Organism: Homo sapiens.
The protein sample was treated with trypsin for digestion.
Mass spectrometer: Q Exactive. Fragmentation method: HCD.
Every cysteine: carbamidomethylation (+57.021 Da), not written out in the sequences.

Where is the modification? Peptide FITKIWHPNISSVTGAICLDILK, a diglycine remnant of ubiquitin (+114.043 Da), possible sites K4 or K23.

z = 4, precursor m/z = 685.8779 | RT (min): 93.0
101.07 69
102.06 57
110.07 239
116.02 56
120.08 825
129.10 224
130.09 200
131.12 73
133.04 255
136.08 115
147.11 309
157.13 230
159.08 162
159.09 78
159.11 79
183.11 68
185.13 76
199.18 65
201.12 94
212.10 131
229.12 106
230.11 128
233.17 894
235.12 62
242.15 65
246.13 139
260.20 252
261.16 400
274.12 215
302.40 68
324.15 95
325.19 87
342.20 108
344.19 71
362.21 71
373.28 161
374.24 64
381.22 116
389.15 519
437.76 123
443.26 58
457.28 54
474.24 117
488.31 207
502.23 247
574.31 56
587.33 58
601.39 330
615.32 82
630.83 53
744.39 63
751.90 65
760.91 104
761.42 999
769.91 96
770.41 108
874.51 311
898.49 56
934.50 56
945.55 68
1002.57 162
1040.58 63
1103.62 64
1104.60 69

K4 bears the modification, and the peptide is FITK[+114.0429]IWHPNISSVTGAICLDILK. There is a fit between y5 at 601.39, y6 at 761.42 and y7 at 874.51 and K4, and none between y5 at 601.39, y6 at 761.42 and y7 at 874.51 and K23.

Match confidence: near certain, 99%
Fragment matches:
- y1, 147.11
- y2, 260.20
- y3, 373.28
- y4, 488.31
- y5, 601.39
- y6, 761.42
- y6++, 381.22
- y7, 874.51
- y7++, 437.76
- y8, 945.55
- y9, 1002.57
- y10, 1103.62
- b2, 261.16
- b3, 362.21
- b7, 1040.58
- b12++, 769.91
- b15++, 898.49
- y1-H2O, 129.10
- y1-NH3, 130.09
- y6-NH3, 744.39
- b3-H2O, 344.19
- b4-NH3, 587.33
- b12-H2O++, 760.91
- a2, 233.17
- internal AI-CO, 157.13
- internal TG, 159.08
- internal IS-H2O, 183.11
- internal AI, 185.13
- internal IS, 201.12
- internal PN, 212.10
- internal LD, 229.12
- internal TGA, 230.11
- internal HP, 235.12
- internal GAI, 242.15
- internal IC-CO, 246.13
- internal IC, 274.12
- internal WH, 324.15
- internal PNI, 325.19
- internal LDI, 342.20
- internal CLD, 389.15
- internal ITK[+114.0429], 457.28
- internal ICLD, 502.23
- imm H, 110.07
- imm F, 120.08
- imm C(cam), 133.04
- imm W, 159.09
- b12++ M+1, 770.41